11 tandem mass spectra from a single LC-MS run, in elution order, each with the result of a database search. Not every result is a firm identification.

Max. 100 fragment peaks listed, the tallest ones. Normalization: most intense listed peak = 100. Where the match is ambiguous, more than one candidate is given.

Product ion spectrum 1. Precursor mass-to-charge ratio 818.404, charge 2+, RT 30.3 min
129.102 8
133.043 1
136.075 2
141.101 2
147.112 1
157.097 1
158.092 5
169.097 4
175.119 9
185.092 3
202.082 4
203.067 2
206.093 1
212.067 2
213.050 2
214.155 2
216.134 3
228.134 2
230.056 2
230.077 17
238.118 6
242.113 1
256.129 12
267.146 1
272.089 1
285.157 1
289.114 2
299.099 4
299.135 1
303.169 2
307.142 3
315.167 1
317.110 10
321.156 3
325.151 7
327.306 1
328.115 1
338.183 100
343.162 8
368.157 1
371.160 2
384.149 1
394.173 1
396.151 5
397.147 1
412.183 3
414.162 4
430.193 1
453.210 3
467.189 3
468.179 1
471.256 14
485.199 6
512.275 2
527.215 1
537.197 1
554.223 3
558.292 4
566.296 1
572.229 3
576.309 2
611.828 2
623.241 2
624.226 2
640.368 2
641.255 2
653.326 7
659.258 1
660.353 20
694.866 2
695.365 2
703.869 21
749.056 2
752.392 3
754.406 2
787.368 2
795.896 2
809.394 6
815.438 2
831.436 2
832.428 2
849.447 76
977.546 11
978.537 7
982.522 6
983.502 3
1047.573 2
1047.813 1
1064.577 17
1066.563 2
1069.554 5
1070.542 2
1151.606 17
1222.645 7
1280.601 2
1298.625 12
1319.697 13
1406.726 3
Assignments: 136.075 [immonium Y], 141.101 [PA-CO internal], 157.097 [SP-CO internal], 158.092 [y1-NH3], 169.097 [PA internal], 175.119 [y1], 185.092 [SP internal], 202.082 [a2], 203.067 [DS internal], 212.067 [b2-H2O], 216.134 [SK internal], 230.077 [b2], 238.118 [SPA-H2O internal], 256.129 [SPA internal], 285.157 [SSK-H2O internal], 289.114 [a3], 299.099 [b3-H2O], 303.169 [SSK internal], 317.110 [b3], 321.156 [y2-NH3], 338.183 [y2], 343.162 [SPAS internal], 396.151 [b4-H2O], 414.162 [b4], 453.210 [y3], 467.189 [b5-H2O], 471.256 [PASSK internal], 485.199 [b5], 512.275 [PVSID internal], 554.223 [b6-H2O], 566.296 [y4], 572.229 [b6], 576.309 [y10++], 611.828 [y11++], 641.255 [b7-H2O], 653.326 [y5], 659.258 [b7], 660.353 [y12++], 694.866 [y13-H2O++], 695.365 [y13-H2O++ M+1], 703.869 [y13++], 752.392 [y6], 809.394 [precursor-H2O++], 831.436 [y7-H2O], 832.428 [y7-NH3], 849.447 [y7], 977.546 [y8], 1064.577 [y9], 1151.606 [y10], 1222.645 [y11], 1298.625 [b13], 1319.697 [y12], 1406.726 [y13]
Candidate: (cam)-GDSPASSKPVSIDYR (leaning)
Precursor neutral mass: 1634.793 Da

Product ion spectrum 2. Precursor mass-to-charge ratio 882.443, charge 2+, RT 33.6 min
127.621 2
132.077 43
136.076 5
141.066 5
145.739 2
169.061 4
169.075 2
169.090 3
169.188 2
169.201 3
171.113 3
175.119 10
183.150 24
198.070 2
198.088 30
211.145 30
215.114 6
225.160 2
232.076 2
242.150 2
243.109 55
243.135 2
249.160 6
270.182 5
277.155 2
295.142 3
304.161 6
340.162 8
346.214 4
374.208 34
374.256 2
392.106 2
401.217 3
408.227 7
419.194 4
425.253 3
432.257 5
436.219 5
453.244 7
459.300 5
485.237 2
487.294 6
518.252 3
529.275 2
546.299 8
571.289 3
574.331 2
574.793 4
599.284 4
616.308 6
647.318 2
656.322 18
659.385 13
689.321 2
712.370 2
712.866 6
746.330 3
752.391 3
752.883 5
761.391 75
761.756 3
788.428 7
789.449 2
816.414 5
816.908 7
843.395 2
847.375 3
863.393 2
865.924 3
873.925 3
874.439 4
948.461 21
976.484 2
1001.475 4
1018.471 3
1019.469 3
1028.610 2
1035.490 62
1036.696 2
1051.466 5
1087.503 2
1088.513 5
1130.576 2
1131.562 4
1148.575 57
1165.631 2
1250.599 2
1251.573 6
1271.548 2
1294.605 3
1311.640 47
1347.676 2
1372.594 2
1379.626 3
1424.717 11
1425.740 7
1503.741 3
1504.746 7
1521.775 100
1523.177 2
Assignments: 136.076 [immonium Y], 175.119 [y1], 183.150 [PL-CO internal], 211.145 [PL internal], 215.114 [a2], 243.109 [b2], 243.135 [EL internal], 249.160 [LY-CO internal], 277.155 [LY internal], 304.161 [y2], 340.162 [b3], 374.208 [PLY internal], 425.253 [a4], 432.257 [y3], 436.219 [b4-NH3], 453.244 [b4], 487.294 [PLYL internal], 518.252 [y8++], 529.275 [y4-NH3], 546.299 [y4], 574.793 [y9++], 599.284 [b5-NH3], 616.308 [b5], 647.318 [y10-H2O++], 656.322 [y10++], 659.385 [y5], 712.370 [b6-NH3], 712.866 [y11++], 752.391 [y12-H2O++], 752.883 [y12-NH3++], 761.391 [y12++], 788.428 [y6], 816.908 [y13-NH3++], 873.925 [precursor-NH3++], 948.461 [y7], 1018.471 [y8-NH3], 1019.469 [y8-NH3 M+1], 1035.490 [y8], 1148.575 [y9], 1294.605 [y10-NH3], 1311.640 [y10], 1424.717 [y11], 1504.746 [y12-NH3], 1521.775 [y12]
Candidate: (cam)-GQPLYLSC(cam)ELNKER (tentative)
Precursor neutral mass: 1762.871 Da

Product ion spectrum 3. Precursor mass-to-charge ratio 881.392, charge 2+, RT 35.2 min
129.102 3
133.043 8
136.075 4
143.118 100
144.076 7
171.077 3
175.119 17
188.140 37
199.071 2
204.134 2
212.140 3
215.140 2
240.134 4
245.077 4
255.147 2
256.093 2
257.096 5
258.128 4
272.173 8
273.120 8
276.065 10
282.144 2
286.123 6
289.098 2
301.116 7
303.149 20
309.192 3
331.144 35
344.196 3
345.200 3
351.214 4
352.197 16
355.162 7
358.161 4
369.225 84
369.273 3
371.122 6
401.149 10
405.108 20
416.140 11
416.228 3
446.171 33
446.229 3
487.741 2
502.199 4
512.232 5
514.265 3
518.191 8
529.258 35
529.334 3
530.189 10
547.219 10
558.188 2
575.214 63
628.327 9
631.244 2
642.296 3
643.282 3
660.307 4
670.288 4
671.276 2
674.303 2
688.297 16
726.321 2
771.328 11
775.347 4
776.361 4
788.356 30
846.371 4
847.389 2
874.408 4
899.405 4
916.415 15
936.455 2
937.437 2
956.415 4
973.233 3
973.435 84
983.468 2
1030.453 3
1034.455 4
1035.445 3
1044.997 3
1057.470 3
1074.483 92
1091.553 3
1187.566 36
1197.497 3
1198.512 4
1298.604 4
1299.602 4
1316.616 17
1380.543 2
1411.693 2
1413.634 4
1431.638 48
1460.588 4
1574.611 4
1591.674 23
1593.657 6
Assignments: 133.043 [immonium C(cam)], 143.118 [a1], 175.119 [y1], 215.140 [LT internal], 245.077 [DE internal], 255.147 [y2-NH3], 272.173 [y2], 276.065 [C(cam)D internal], 289.098 [QC(cam) internal], 303.149 [a2], 331.144 [b2], 351.214 [y3-H2O], 352.197 [y3-NH3], 358.161 [DEL internal], 369.225 [y3], 405.108 [C(cam)DE internal], 446.171 [b3], 512.232 [y4-NH3], 518.191 [C(cam)DEL internal], 529.258 [y4], 547.219 [a4], 575.214 [b4], 628.327 [y5], 660.307 [a5], 670.288 [b5-H2O], 688.297 [b5], 788.356 [y6], 846.371 [b7], 916.415 [y7], 956.415 [b8-H2O], 973.435 [y8], 1074.483 [y9], 1187.566 [y10], 1298.604 [y11-H2O], 1299.602 [y11-H2O M+1], 1316.616 [y11], 1413.634 [y12-H2O], 1431.638 [y12], 1591.674 [y13]
Candidate: (cam)-LC(cam)DELTGQC(cam)VC(cam)PPR (fairly confident)
Theoretical neutral mass: 1760.7644 Da | Precursor neutral mass: 1760.769 Da

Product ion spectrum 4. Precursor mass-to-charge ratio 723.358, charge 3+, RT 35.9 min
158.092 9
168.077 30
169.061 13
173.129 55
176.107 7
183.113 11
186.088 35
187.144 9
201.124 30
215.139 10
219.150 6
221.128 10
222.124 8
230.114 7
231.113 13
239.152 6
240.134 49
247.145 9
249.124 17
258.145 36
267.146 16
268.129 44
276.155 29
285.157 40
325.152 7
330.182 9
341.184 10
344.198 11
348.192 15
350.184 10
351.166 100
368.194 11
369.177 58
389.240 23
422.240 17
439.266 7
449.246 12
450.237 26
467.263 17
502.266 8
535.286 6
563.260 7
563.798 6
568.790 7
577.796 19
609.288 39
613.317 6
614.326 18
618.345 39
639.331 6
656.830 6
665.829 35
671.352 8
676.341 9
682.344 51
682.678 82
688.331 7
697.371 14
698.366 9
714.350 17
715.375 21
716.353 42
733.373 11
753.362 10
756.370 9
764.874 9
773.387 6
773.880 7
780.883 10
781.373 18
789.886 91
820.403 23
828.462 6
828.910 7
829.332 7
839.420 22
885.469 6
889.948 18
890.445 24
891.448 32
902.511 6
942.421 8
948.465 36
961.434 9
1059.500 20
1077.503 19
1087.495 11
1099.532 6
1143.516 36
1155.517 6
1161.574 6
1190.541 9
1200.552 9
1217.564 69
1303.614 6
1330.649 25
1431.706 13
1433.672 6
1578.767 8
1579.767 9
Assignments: -
Candidate: no peptide assigned
Precursor neutral mass: 2167.052 Da

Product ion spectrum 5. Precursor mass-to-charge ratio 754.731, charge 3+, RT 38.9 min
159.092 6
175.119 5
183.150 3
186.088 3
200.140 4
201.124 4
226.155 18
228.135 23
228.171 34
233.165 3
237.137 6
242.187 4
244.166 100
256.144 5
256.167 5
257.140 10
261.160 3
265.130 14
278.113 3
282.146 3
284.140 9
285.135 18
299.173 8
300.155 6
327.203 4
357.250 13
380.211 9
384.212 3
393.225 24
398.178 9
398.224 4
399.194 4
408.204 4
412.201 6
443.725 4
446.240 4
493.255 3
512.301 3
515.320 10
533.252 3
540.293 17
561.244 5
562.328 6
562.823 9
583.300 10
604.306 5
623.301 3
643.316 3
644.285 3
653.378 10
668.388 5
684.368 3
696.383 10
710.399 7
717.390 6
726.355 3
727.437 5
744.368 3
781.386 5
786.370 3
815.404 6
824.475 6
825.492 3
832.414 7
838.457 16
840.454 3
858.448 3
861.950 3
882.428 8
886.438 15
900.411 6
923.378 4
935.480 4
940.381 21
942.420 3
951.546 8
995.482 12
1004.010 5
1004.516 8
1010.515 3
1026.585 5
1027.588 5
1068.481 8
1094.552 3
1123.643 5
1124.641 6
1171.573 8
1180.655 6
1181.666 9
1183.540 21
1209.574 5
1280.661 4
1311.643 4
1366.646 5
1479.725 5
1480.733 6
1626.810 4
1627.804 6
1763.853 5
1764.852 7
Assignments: 159.092 [immonium W], 226.155 [y2-H2O], 228.171 [a2], 244.166 [y2], 256.167 [b2], 299.173 [LGQ internal], 393.225 [b3], 446.240 [FLGQ internal], 512.301 [a4], 540.293 [b4], 561.244 [PWNY internal], 623.301 [y5], 653.378 [b5], 710.399 [b6], 786.370 [y6], 838.457 [b7], 861.950 [y14++], 900.411 [y7], 935.480 [y15++], 951.546 [b8], 1004.010 [y16++], 1004.516 [y16++ M+1], 1068.481 [y8-H2O], 1183.540 [y9], 1311.643 [y10]
Candidate: (cam)-VVHFLGQIKPWNYTYDPK (leaning)
Precursor neutral mass: 2261.171 Da

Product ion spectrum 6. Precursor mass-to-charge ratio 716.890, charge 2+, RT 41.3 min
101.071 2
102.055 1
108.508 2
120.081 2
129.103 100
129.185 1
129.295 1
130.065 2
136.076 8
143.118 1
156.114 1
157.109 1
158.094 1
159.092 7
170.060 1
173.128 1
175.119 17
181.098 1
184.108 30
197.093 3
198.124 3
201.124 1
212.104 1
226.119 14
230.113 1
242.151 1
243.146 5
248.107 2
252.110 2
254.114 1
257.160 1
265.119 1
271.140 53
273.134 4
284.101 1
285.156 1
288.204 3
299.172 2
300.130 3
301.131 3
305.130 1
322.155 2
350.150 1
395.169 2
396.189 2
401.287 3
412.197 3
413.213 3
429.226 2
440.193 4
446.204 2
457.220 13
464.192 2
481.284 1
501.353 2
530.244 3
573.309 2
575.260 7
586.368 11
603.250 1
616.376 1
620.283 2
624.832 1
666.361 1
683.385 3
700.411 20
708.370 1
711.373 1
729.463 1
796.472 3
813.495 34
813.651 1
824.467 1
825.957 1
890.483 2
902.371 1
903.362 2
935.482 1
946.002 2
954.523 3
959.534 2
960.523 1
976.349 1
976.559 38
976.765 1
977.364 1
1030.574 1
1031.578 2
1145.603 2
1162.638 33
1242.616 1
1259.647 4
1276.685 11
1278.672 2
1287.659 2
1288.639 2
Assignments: 101.071 [immonium Q], 129.103 [a1], 136.076 [immonium Y], 157.109 [y1-H2O], 158.094 [y1-NH3], 159.092 [immonium W], 175.119 [y1], 242.151 [QL internal], 243.146 [a2], 254.114 [b2-NH3], 271.140 [b2], 273.134 [NW-CO internal], 285.156 [LNG internal], 288.204 [y2], 299.172 [GQL internal], 300.130 [NGQ internal], 301.131 [NW internal], 322.155 [WY-CO internal], 350.150 [WY internal], 401.287 [y3], 413.213 [LNGQ internal], 429.226 [a3], 440.193 [b3-NH3], 457.220 [b3], 464.192 [NWY internal], 573.309 [y9-NH3++], 586.368 [y5], 620.283 [b4], 683.385 [y6-NH3], 700.411 [y6], 708.370 [precursor-NH3++], 796.472 [y7-NH3], 813.495 [y7], 959.534 [y8-NH3], 976.559 [y8], 1145.603 [y9-NH3], 1162.638 [y9], 1259.647 [y10-NH3], 1276.685 [y10]
Candidate: (cam)-VNWYLNGQLIR (leaning)
Precursor neutral mass: 1431.765 Da

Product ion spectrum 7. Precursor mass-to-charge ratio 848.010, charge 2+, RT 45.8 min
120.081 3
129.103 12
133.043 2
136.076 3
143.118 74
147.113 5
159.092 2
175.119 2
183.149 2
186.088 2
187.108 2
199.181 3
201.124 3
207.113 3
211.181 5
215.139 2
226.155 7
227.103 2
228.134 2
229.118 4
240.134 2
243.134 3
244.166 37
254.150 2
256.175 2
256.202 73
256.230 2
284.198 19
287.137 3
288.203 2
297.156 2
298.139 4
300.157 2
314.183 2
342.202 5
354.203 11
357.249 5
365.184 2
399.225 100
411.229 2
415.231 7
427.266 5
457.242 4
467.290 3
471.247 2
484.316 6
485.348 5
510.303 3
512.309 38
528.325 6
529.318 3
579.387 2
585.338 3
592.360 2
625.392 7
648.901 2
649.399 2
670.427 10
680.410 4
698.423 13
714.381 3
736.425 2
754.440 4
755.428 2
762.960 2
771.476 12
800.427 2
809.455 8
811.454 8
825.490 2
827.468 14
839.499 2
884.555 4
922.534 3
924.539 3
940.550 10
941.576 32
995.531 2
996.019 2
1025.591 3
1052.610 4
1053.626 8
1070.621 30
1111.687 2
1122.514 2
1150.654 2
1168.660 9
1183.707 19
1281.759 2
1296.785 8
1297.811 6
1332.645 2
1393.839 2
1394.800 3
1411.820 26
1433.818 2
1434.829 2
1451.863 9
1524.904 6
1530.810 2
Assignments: 129.103 [y1-H2O], 143.118 [a1], 147.113 [y1], 186.088 [GQ internal], 201.124 [LD-CO internal], 215.139 [LT internal], 226.155 [y2-H2O], 229.118 [LD internal], 243.134 [LE internal], 244.166 [y2], 256.202 [a2], 284.198 [b2], 287.137 [TGQ internal], 300.157 [LEG internal], 314.183 [GQK internal], 342.202 [LDL internal], 357.249 [y3], 399.225 [b3], 415.231 [TGQK internal], 427.266 [GQKL internal], 471.247 [DLLE internal], 484.316 [a4], 485.348 [y4], 512.309 [b4], 592.360 [y11++], 625.392 [b5], 648.901 [y12++], 649.399 [y12++ M+1], 670.427 [y6], 736.425 [b6-H2O], 754.440 [b6], 762.960 [y14++], 771.476 [y7], 811.454 [b7], 839.499 [precursor-NH3++], 884.555 [y8], 924.539 [b8], 941.576 [y9], 1025.591 [b9], 1052.610 [y10-H2O], 1070.621 [y10], 1183.707 [y11], 1296.785 [y12], 1394.800 [y13-NH3], 1411.820 [y13], 1433.818 [b13-H2O], 1434.829 [b13-NH3], 1451.863 [b13], 1524.904 [y14]
Candidate: (cam)-LLDLLEGLTGQKLPK (fairly confident)
Theoretical neutral mass: 1693.9978 Da | Precursor neutral mass: 1694.005 Da

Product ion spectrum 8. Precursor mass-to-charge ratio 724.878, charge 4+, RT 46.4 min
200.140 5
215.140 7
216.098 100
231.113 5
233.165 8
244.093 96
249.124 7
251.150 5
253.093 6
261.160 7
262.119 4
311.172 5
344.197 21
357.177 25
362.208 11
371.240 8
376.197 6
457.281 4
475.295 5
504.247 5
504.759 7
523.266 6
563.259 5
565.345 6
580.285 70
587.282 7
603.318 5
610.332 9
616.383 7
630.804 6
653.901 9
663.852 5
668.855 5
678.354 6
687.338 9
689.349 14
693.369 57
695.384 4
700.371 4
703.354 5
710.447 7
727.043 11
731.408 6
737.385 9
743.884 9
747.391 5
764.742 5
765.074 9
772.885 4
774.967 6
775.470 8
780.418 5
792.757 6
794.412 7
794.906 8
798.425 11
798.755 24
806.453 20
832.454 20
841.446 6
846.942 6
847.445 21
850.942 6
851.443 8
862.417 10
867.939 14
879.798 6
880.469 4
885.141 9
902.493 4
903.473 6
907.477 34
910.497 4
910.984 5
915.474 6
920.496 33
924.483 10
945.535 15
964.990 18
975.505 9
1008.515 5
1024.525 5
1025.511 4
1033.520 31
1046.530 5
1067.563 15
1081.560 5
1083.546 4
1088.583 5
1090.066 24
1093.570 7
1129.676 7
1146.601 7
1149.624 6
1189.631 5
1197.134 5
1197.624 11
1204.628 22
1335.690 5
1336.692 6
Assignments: 215.140 [TI internal], 216.098 [a2], 231.113 [FT-H2O internal], 233.165 [LF-CO internal], 244.093 [b2], 249.124 [FT internal], 251.150 [LH internal], 253.093 [HD internal], 261.160 [LF internal], 262.119 [FN internal], 344.197 [LFT-H2O internal], 357.177 [b3], 362.208 [LFT internal], 376.197 [y3], 475.295 [LFTI internal], 504.247 [b4], 523.266 [y4], 563.259 [y5-NH3], 580.285 [y5], 587.282 [b5-H2O], 689.349 [y17+++], 693.369 [y6], 700.371 [b6-H2O], 727.043 [y18+++], 764.742 [y19+++], 765.074 [y19+++ M+1], 772.885 [y13++], 780.418 [b13-H2O++], 798.425 [y20+++], 798.755 [y20+++ M+1], 806.453 [y7], 846.942 [b14++], 847.445 [y21+++], 850.942 [y14++], 851.443 [y14++ M+1], 885.141 [y22+++], 902.493 [y8-H2O], 903.473 [y8-NH3], 907.477 [y15++], 915.474 [b15++], 920.496 [y8], 964.990 [y16++], 1024.525 [y17-H2O++], 1033.520 [y17++], 1067.563 [y9], 1081.560 [y18-NH3++], 1083.546 [b9], 1090.066 [y18++], 1093.570 [b18-H2O++], 1146.601 [y19++], 1197.134 [y20++], 1204.628 [y10]
Candidate: (cam)-DALFTILHDLRPQDHFNIIGFSNR (leaning)
Precursor neutral mass: 2895.483 Da

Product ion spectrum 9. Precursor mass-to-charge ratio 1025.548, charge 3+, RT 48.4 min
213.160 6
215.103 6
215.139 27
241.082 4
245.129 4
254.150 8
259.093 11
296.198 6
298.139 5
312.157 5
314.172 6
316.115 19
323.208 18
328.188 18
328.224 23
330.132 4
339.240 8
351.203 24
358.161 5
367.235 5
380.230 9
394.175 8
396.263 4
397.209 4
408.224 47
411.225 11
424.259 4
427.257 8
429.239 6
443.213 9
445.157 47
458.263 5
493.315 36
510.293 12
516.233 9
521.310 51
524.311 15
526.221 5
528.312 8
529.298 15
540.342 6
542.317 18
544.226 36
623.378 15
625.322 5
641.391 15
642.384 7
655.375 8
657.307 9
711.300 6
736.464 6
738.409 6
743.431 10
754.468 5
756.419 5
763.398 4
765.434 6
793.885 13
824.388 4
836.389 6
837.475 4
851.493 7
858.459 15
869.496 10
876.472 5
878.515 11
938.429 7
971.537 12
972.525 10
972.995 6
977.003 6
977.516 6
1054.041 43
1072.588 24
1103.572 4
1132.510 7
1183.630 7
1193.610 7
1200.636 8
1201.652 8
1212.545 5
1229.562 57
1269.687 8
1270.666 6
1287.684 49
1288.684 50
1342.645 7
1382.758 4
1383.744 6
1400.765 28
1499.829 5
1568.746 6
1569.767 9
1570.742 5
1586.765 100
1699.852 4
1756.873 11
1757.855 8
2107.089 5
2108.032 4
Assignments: 215.139 [b2], 254.150 [VPG internal], 312.157 [DVP internal], 314.172 [VDV internal], 328.188 [IVD internal], 328.224 [b3], 351.203 [VPGP internal], 367.235 [PVGI internal], 394.175 [y3], 408.224 [PGPVG internal], 427.257 [IVDV internal], 443.213 [DVLD internal], 521.310 [PGPVGI internal], 524.311 [b5-H2O], 542.317 [b5], 623.378 [b6-H2O], 641.391 [b6], 711.300 [y6], 736.464 [b7-H2O], 754.468 [b7], 793.885 [y13++], 824.388 [y7], 851.493 [b8-H2O], 869.496 [b8], 938.429 [y8], 977.003 [y17++], 1054.041 [y19++], 1103.572 [y20++], 1132.510 [y9], 1212.545 [y10-NH3], 1229.562 [y10], 1342.645 [y11], 1568.746 [y13-H2O], 1586.765 [y13], 1699.852 [y14], 1756.873 [y15], 2107.089 [y19]
Candidate: TIIVDVLDVPGPVGIPFLPH(cam)NLTTDSC(cam)K (fairly confident)
Theoretical neutral mass: 3073.6158 Da | Precursor neutral mass: 3073.622 Da

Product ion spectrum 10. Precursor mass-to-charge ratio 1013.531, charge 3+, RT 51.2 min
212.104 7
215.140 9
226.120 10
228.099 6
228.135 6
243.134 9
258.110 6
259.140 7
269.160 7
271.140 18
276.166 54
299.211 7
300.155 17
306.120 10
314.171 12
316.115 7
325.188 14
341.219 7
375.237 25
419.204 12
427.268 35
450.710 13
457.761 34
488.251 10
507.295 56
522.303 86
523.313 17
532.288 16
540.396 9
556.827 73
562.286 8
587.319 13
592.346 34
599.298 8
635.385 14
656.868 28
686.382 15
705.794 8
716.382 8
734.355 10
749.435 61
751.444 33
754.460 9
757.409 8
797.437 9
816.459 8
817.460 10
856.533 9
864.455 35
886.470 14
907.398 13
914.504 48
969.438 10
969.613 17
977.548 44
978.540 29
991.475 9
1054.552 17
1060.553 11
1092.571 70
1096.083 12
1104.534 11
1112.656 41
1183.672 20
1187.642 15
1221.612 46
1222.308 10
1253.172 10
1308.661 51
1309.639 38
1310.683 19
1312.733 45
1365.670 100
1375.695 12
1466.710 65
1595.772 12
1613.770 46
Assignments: 212.104 [PN internal], 215.140 [EL-CO internal], 226.120 [QP internal], 228.135 [NL internal], 243.134 [EL internal], 259.140 [y2-NH3], 276.166 [y2], 299.211 [b2], 300.155 [VAE internal], 314.171 [AEL internal], 325.188 [PNL internal], 375.237 [y3], 427.268 [b3], 457.761 [b7++], 488.251 [PNLY internal], 507.295 [b8++], 522.303 [y4], 556.827 [b9++], 587.319 [PNLYV internal], 592.346 [b10++], 635.385 [y5], 656.868 [b11++], 749.435 [y6], 751.444 [b6], 864.455 [y7], 914.504 [b7], 977.548 [y8], 1054.552 [y19-NH3++], 1092.571 [y9], 1112.656 [b9], 1183.672 [b10], 1221.612 [y10], 1308.661 [y11], 1312.733 [b11], 1365.670 [y12], 1466.710 [y13], 1595.772 [y14-H2O], 1613.770 [y14]
Candidate: (cam)-KLQPNLYVVAELFTGSEDLDNIFVTR (leaning)
Precursor neutral mass: 3037.571 Da

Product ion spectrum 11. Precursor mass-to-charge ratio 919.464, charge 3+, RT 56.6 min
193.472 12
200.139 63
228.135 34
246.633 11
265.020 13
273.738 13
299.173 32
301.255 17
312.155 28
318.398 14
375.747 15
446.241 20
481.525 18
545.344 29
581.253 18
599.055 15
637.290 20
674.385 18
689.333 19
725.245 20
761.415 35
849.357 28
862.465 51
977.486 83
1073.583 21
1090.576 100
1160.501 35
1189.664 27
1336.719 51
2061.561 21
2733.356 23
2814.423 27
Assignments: 200.139 [a2], 228.135 [b2], 299.173 [b3], 312.155 [PVD internal], 446.241 [b4], 545.344 [y5], 674.385 [y6], 689.333 [b6], 761.415 [y7], 849.357 [b7], 862.465 [y8], 977.486 [y9], 1090.576 [y10], 1160.501 [b10], 1336.719 [y12]
Candidate: (cam)-AVAFQDC(cam)PVDLFFVLDTSESVALR (leaning)
Precursor neutral mass: 2755.370 Da

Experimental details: organism=Sus scrofa domesticus. Sample details: material: decellularized heart extracellular matrix hydrogel. Digestion protease: trypsin. The instrument was Q Exactive HF, and the fragmentation method was HCD.